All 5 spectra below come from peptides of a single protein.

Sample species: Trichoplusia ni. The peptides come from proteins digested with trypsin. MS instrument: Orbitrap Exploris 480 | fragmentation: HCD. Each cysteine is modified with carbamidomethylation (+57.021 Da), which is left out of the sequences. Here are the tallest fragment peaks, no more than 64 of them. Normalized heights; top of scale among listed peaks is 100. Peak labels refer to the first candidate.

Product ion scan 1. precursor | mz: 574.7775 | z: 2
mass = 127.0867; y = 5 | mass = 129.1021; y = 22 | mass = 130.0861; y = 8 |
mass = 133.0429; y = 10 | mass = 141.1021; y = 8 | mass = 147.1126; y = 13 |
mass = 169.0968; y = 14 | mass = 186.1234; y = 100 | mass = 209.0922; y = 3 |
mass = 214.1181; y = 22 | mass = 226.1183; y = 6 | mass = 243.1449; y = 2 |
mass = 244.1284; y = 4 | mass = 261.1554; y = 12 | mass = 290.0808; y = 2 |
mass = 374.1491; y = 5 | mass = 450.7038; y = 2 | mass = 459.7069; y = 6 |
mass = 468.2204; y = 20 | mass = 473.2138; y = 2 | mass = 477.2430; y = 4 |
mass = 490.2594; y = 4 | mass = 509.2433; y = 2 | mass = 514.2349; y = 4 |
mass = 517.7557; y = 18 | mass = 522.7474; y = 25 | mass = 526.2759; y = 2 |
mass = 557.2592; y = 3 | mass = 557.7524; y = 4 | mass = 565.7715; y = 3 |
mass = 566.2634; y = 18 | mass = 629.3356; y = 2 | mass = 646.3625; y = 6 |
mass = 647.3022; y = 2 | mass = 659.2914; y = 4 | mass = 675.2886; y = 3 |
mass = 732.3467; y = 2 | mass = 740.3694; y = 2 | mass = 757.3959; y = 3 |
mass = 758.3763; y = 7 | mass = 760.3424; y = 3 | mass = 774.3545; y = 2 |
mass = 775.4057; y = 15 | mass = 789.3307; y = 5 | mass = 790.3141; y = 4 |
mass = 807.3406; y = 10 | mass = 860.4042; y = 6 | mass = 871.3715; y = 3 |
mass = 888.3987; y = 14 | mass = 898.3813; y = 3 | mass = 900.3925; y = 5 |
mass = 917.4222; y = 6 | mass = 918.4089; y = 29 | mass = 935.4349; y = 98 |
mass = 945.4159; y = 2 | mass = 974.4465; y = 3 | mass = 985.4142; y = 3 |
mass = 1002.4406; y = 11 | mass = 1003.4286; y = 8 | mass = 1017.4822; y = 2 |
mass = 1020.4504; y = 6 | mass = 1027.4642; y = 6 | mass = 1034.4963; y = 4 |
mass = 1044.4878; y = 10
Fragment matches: 147.1126 is y1+ +K, 261.1554 is y2+ +N, 490.2594 is y4+ +TQ, 646.3625 is y5+ +R, 775.4057 is y6+ +E, 935.4349 is y7+ +C, 468.2204 is y7++, 1034.4963 is y8+ +V, 517.7557 is y8++, 214.1181 is b2+ +NV, 374.1491 is b3+ +C, 659.2914 is b5+ +ER, 760.3424 is b6+ +T, 888.3987 is b7+ +Q, 1002.4406 is b8+ +N, 129.1021 is y1-H2O+, 130.0861 is y1-NH3+, 243.1449 is y2-H2O+, 244.1284 is y2-NH3+, 629.3356 is y5-NH3+, 757.3959 is y6-H2O+, 758.3763 is y6-NH3+, 917.4222 is y7-H2O+, 918.4089 is y7-NH3+, 459.7069 is y7-NH3++, 1017.4822 is y8-NH3+, 509.2433 is y8-NH3++, 871.3715 is b7-NH3+, 985.4142 is b8-NH3+, 186.1234 is a2+, 732.3467 is a6+, 860.4042 is a7+, 974.4465 is a8+, 565.7715 is precursor-H2O++, 566.2634 is precursor-NH3++, 290.0808 is int. CE, 133.0429 is immonium C(cam)
Proposed sequence: NVCERTQNK (confidence 0.99)

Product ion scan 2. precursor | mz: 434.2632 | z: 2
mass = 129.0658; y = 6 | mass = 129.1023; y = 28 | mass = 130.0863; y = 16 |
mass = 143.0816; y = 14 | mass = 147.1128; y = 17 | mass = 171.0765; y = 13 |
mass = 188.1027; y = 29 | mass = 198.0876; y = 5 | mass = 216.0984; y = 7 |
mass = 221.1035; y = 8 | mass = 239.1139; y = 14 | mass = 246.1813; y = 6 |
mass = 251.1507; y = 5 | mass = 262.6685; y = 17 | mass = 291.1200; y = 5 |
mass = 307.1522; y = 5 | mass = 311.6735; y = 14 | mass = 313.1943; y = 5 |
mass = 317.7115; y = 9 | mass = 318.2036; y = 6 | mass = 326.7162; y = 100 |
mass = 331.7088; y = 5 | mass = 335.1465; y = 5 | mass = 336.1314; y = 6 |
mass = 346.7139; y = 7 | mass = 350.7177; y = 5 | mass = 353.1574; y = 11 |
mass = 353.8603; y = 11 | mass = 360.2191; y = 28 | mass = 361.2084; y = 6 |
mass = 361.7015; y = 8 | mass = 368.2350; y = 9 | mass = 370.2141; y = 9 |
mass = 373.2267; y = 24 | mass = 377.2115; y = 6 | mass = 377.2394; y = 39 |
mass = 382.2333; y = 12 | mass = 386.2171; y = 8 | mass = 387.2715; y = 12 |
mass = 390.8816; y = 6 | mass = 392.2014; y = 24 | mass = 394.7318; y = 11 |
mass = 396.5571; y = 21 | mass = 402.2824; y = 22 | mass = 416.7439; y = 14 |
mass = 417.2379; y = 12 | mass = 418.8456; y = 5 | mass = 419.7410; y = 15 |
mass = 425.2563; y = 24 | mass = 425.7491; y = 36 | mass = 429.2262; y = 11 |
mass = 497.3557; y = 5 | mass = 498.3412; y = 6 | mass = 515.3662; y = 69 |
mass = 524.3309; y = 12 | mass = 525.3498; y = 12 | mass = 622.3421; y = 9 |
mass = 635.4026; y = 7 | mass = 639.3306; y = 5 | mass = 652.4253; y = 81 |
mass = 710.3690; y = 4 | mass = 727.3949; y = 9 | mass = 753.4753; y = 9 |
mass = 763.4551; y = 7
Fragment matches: 147.1128 is y1+ +K, 246.1813 is y2+ +V, 402.2824 is y3+ +R, 515.3662 is y4+ +L, 652.4253 is y5+ +H, 326.7162 is y5++, 753.4753 is y6+ +T, 377.2394 is y6++, 216.0984 is b2+ +NT, 353.1574 is b3+ +H, 622.3421 is b5+ +LR, 311.6735 is b5++, 361.2084 is b6++ +V, 129.1023 is y1-H2O+, 130.0863 is y1-NH3+, 497.3557 is y4-H2O+, 498.3412 is y4-NH3+, 635.4026 is y5-NH3+, 318.2036 is y5-NH3++, 368.2350 is y6-H2O++, 198.0876 is b2-H2O+, 335.1465 is b3-H2O+, 336.1314 is b3-NH3+, 188.1027 is a2+, 425.2563 is precursor-H2O++, 425.7491 is precursor-NH3++, 221.1035 is int. TH-H2O, 239.1139 is int. TH, 251.1507 is int. HL
Proposed sequence: NTHLRVK (confidence 0.99)

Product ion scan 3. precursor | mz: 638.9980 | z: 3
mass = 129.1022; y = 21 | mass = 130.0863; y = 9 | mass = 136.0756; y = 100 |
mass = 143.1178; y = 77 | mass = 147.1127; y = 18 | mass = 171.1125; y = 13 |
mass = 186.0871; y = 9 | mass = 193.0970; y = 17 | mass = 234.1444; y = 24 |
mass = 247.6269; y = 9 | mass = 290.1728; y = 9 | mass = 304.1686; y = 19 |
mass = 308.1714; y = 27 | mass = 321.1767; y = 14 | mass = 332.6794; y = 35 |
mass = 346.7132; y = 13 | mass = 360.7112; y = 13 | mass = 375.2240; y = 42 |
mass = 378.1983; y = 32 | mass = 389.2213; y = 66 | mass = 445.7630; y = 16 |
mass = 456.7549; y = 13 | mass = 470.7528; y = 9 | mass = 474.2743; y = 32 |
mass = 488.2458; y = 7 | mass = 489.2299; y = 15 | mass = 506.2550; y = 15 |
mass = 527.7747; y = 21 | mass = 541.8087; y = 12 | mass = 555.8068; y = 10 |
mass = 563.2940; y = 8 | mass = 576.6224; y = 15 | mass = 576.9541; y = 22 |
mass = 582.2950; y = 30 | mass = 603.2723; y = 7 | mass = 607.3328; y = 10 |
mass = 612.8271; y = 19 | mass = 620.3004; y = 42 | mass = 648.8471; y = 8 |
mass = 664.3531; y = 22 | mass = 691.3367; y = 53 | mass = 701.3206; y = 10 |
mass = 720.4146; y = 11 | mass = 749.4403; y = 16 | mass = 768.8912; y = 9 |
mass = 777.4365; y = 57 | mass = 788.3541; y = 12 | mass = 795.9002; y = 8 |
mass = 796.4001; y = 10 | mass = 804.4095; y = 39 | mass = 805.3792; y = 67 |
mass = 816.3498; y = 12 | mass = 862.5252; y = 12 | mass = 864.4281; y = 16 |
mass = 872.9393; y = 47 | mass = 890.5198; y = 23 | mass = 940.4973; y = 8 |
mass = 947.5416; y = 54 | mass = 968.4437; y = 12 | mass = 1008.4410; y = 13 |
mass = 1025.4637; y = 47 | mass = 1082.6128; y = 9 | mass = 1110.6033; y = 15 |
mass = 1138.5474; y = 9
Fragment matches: 147.1127 is y1+ +K, 234.1444 is y2+ +S, 321.1767 is y3+ +S, 378.1983 is y4+ +G, 506.2550 is y5+ +Q, 620.3004 is y6+ +N, 691.3367 is y7+ +A, 805.3792 is y8+ +N, 968.4437 is y9+ +Y, 1025.4637 is y10+ +G, 1138.5474 is y11+ +L, 768.8912 is y14++ +REL, 804.4095 is y15++ +A, 872.9393 is y16++ +H, 582.2950 is y16+++, 171.1125 is b2+ +AV, 308.1714 is b3+ +H, 664.3531 is b6+ +ARE, 332.6794 is b6++, 777.4365 is b7+ +L, 389.2213 is b7++, 890.5198 is b8+ +L, 445.7630 is b8++, 947.5416 is b9+ +G, 474.2743 is b9++, 1110.6033 is b10+ +Y, 555.8068 is b10++, 612.8271 is b11++ +N, 129.1022 is y1-H2O+, 130.0863 is y1-NH3+, 488.2458 is y5-H2O+, 489.2299 is y5-NH3+, 603.2723 is y6-NH3+, 788.3541 is y8-NH3+, 1008.4410 is y10-NH3+, 795.9002 is y15-NH3++, 864.4281 is y16-NH3++, 143.1178 is a2+, 749.4403 is a7+, 862.5252 is a8+, 1082.6128 is a10+, 186.0871 is int. NA, 136.0756 is immonium Y, 796.4001 is y15-NH3++ M+1
Proposed sequence: AVHARELLGYNANQGSSK (confidence 0.99)

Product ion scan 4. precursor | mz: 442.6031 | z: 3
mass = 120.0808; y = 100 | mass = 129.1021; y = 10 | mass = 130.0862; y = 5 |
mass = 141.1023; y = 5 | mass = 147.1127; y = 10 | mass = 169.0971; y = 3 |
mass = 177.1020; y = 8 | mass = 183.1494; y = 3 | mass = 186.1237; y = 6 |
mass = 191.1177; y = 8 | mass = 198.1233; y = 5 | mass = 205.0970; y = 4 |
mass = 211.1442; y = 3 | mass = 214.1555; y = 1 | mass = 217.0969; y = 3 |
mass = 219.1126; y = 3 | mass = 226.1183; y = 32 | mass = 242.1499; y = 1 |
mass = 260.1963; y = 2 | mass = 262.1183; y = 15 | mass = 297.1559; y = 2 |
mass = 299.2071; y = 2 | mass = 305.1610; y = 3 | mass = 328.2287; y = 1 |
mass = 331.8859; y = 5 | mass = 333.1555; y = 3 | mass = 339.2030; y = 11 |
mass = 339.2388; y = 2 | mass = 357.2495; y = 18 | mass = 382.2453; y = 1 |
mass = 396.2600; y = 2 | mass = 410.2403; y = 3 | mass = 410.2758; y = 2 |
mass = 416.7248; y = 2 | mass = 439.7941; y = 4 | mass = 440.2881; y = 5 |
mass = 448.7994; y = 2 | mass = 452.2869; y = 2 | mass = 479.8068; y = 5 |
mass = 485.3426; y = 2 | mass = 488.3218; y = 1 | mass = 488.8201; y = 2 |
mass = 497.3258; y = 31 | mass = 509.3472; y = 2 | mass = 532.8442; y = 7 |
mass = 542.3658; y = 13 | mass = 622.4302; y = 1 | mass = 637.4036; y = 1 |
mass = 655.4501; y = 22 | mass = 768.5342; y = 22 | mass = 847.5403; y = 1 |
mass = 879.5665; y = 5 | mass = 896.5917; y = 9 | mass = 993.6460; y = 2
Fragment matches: 147.1127 is y1+ +K, 260.1963 is y2+ +I, 357.2495 is y3+ +P, 485.3426 is y4+ +K, 542.3658 is y5+ +G, 655.4501 is y6+ +I, 328.2287 is y6++, 768.5342 is y7+ +I, 896.5917 is y8+ +Q, 448.7994 is y8++, 993.6460 is y9+ +P, 497.3258 is y9++, 532.8442 is y10++ +A, 262.1183 is b3+ +GGF, 333.1555 is b4+ +A, 129.1021 is y1-H2O+, 130.0862 is y1-NH3+, 339.2388 is y3-H2O+, 879.5665 is y8-NH3+, 440.2881 is y8-NH3++, 305.1610 is a4+, 141.1023 is int. AP-CO, 169.0971 is int. AP, 177.1020 is int. GF-CO, 183.1494 is int. PI-CO, 186.1237 is int. GK, 191.1177 is int. FA-CO, 198.1233 is int. PQ-CO, 205.0970 is int. GF, 211.1442 is int. PI, 214.1555 is int. QI-CO, 219.1126 is int. FA, 226.1183 is int. PQ, 242.1499 is int. QI, 297.1559 is int. APQ, 299.2071 is int. IGK, 339.2030 is int. PQI, 396.2600 is int. IGKP, 410.2403 is int. APQI, 452.2869 is int. PQII, 637.4036 is int. PQIIGK, 120.0808 is immonium F
Proposed sequence: GGFAPQIIGKPIK (confidence 0.99)

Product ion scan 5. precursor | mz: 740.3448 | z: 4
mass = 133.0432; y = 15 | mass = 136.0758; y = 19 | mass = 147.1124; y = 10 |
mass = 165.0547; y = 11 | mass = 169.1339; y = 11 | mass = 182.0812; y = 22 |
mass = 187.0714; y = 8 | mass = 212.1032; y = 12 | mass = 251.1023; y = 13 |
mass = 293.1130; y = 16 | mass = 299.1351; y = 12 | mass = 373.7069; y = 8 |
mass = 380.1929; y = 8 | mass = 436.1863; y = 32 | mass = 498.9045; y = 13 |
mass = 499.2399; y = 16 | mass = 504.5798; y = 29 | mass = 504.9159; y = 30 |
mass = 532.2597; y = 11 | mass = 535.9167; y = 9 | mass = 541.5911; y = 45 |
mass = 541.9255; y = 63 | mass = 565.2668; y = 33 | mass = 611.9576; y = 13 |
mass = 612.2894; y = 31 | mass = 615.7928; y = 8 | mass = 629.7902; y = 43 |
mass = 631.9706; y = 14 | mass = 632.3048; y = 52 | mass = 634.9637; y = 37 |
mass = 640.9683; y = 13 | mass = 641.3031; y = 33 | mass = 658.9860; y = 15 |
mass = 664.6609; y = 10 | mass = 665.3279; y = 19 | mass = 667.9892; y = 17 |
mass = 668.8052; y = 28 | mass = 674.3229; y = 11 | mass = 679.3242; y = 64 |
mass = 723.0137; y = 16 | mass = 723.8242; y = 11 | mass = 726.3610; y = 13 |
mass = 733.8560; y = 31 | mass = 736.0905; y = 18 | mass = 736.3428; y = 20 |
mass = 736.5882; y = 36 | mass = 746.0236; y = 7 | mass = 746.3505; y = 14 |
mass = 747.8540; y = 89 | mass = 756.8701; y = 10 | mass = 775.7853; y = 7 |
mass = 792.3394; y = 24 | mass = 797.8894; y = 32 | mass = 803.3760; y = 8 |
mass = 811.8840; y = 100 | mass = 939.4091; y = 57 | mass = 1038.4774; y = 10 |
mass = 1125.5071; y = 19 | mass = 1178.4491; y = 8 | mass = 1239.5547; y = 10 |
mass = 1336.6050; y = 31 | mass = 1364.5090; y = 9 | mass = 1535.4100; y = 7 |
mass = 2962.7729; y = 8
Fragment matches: 147.1124 is y1+ +K, 436.1863 is y3+ +CE, 632.3048 is y5+ +PV, 792.3394 is y6+ +C, 939.4091 is y7+ +F, 1038.4774 is y8+ +V, 1125.5071 is y9+ +S, 1239.5547 is y10+ +N, 1336.6050 is y11+ +P, 668.8052 is y11++, 373.7069 is b6++, 565.2668 is b9++ +HMD, 629.7902 is b10++ +E, 679.3242 is b11++ +V, 747.8540 is b12++ +H, 498.9045 is b12+++, 811.8840 is b13++ +Q, 541.5911 is b13+++, 611.9576 is b15+++ +PN, 640.9683 is b16+++ +S, 723.0137 is b18+++ +VF, 723.8242 is y12-H2O++, 499.2399 is b8-NH3++, 803.3760 is b13-NH3++, 736.0905 is precursor-NH3++++, 212.1032 is int. PN, 299.1351 is int. PNS, 133.0432 is immonium C(cam), 136.0758 is immonium Y, 541.9255 is b13+++ M+1, 736.3428 is precursor-NH3++++ M+1, 736.5882 is precursor-NH3++++ M+2
Proposed sequence: RAAYQRHMDEVHQPNSVFCPVCEK (confidence 0.99)

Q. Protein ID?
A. Zinc finger protein Xfin-like (LOC113504581, A0A7E5WRG6).